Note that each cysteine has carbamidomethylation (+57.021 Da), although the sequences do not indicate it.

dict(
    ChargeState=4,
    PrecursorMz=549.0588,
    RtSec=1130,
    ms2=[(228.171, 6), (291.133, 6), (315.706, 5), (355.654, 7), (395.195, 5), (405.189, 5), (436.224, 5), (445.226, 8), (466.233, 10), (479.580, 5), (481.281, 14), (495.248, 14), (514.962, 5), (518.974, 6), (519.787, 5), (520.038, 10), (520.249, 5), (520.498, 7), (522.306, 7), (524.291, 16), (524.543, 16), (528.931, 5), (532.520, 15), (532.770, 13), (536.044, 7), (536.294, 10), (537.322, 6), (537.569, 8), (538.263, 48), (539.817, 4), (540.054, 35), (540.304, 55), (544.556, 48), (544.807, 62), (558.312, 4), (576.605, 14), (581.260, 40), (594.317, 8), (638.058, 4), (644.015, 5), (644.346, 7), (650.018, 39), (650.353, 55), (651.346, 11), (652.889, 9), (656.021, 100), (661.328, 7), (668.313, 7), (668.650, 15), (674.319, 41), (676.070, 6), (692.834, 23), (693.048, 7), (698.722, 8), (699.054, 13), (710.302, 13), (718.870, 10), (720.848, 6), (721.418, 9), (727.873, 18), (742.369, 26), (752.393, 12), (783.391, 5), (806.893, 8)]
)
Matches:
  VKGKVVQPKQPDHTESRLF, 90%
Modified residues: none
Chemical formula: C98H161N29O28
Monoisotopic mass: 2192.2066 Da
Error: -0.2 ppm
Bonds covered: 8 of 18
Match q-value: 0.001
From protein: Uncharacterized protein (CHLRE_11g478800v5, A0A2K3D8I4)
Protein's organism: Chlamydomonas reinhardtii
Neutral mass: 2192.206 Da
Order not fixed by the main ion series: G3-K4, V5-Q7, P8-D12, S16-F19
Fragment ions:
| m/z | ion |
|---|---|
| 228.171 | b(2) |
| 436.224 | y(7)-H2O++ |
| 445.226 | y(7)++ |
| 481.281 | b(13)+++ |
| 514.962 | b(14)+++ |
| 522.306 | y(4) |
| 524.291 | y(18)++++ |
| 524.543 | y(18)++++ isotope |
| 544.556 | parent-H2O++++ |
| 544.807 | parent-NH3++++ |
| 594.317 | y(15)+++ |
| 651.346 | y(5) |
| 652.889 | b(12)++ |
| 656.021 | y(17)+++ |
| 698.722 | y(18)+++ |
| 699.054 | y(18)+++ isotope |
| 718.870 | y(12)-H2O++ |
| 721.418 | b(13)++ |
| 727.873 | y(12)++ |
| 752.393 | y(6) |
| 783.391 | y(13)-NH3++ |

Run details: The specimen is from Chlamydomonas reinhardtii. Sample conditions: run type: fraction series; strain: UTEX 90; material: whole-cell native extract; treatment: DSSO crosslinking (0.5 mM, 1 hour); extract: size exclusion chromatography fraction of native extract; fraction: SEC fraction 15. The proteins had been digested by chymotrypsin. Instrument: Orbitrap Fusion Lumos; fragmentation: CID.